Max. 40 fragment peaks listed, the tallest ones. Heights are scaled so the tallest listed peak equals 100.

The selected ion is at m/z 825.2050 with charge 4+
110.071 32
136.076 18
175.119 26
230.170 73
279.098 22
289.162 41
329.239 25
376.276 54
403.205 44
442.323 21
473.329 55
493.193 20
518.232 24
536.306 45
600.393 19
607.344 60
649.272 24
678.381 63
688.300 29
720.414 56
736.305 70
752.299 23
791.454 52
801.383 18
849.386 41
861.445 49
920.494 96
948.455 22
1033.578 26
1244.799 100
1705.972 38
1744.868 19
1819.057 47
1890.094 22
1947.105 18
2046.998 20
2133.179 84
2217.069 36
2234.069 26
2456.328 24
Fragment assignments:
  376.276 y1
  536.306 y2
  607.344 y3
  678.381 y4
  600.393 b4
  1244.799 b8
  1705.972 b12
  1819.057 b13
  1890.094 b14
  1947.105 b15
  2133.179 b17
  861.445 y14-H2O 2+
  230.170 intact tag
Candidates:
  [TMT6plex]-SAVLISSK[TMT6plex]PGC[Carbamidomethyl]FIAGADINM[Oxidation]LAAC[Carbamidomethyl]K[TMT6plex] [99%]
Modified residues: a TMT 6/10/11-plex tag on the N-terminus, a TMT 6/10/11-plex tag on K8, carbamidomethylation on C11, oxidation on M20, carbamidomethylation on C24 and a TMT 6/10/11-plex tag on K25
Elemental formula: C136[13C]12H248N33[15N]3O41S3
Calculated mass: 3296.7903 Da
Precursor error: +0.2 ppm
Intensity explained: 42%
Backbone bonds with an ion: 11 of 24
From protein: Trifunctional enzyme subunit alpha, mitochondrial (HADHA, P40939)
Protein positions: 87-111
Organism: Homo sapiens
Neutral mass: 3296.791 Da
Order taken from the database: S1-L4, I5-K8, P9-F12, A16-D17, I18-L21

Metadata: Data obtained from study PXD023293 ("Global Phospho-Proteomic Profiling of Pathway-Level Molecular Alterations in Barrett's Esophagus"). The sample was obtained from Homo sapiens. Conditions of this sample: material: esophageal biopsy; multiplexed: Barrett's esophagus, paired adjacent normal and non-Barrett's control biopsies. The digestion used trypsin. Analysis was carried out on Q Exactive HF-X. The software merged each recognised isotope cluster into one peak at charge 1.